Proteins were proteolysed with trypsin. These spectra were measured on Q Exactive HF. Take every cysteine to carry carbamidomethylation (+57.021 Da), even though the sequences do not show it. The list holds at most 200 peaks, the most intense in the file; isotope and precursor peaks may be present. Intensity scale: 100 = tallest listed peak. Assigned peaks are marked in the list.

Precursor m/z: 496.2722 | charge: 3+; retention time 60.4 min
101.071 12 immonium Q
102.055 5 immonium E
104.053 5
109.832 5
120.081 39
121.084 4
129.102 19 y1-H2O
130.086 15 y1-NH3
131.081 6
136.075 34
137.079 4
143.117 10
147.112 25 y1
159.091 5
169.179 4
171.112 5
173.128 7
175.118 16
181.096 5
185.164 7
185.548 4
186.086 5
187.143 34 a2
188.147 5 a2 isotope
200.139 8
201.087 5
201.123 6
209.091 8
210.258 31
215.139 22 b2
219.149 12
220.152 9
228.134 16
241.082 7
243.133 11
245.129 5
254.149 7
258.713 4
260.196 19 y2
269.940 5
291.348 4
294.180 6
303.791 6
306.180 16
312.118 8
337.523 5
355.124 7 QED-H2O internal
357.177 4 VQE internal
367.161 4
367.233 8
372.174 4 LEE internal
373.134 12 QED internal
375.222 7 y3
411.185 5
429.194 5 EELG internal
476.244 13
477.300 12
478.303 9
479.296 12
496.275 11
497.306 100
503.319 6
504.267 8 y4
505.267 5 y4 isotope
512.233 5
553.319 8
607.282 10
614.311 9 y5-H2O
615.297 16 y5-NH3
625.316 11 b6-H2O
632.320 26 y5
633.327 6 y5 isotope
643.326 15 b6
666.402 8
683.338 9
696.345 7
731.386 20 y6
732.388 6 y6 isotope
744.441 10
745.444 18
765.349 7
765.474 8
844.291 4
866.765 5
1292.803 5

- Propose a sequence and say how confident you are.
  TLEELGLVQEDIK (high, 99%)